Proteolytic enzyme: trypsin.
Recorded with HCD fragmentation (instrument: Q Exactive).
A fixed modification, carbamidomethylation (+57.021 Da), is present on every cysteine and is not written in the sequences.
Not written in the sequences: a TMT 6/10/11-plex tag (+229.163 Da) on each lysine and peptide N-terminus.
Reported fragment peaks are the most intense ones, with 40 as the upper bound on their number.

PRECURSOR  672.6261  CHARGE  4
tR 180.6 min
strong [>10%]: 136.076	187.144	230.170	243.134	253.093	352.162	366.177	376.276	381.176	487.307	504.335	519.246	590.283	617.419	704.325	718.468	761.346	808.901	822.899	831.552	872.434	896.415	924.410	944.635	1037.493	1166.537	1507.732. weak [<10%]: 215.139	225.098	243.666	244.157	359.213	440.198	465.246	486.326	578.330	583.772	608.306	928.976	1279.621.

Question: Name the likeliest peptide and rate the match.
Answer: ECANGYLELLDHVLLTLQK (very high)

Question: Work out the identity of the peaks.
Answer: y2 = 504.335; y1 = 376.276; b5 = 761.346; immonium Y = 136.076; b6 = 924.410; b11 = 1507.732; y2-NH3 = 487.307; tag ion = 230.170; b12²⁺ = 822.899; y3 = 617.419; b2 = 519.246; y4 = 718.468; b8 = 1166.537; b4 = 704.325; b3 = 590.283; b13²⁺ = 872.434; int LT-CO = 187.144; a6 = 896.415; int DH = 253.093; b7 = 1037.493; int LE = 243.134; y6 = 944.635; int DHV = 352.162; y5 = 831.552; int LDH = 366.177; b14²⁺ = 928.976; b9 = 1279.621; int LT = 215.139; int DH-CO = 225.098; int LDHV = 465.246; b1 = 359.213; y2-NH3²⁺ = 244.157; y2-H2O = 486.326

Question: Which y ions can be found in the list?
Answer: y1, y2, y3, y4, y5 and y6.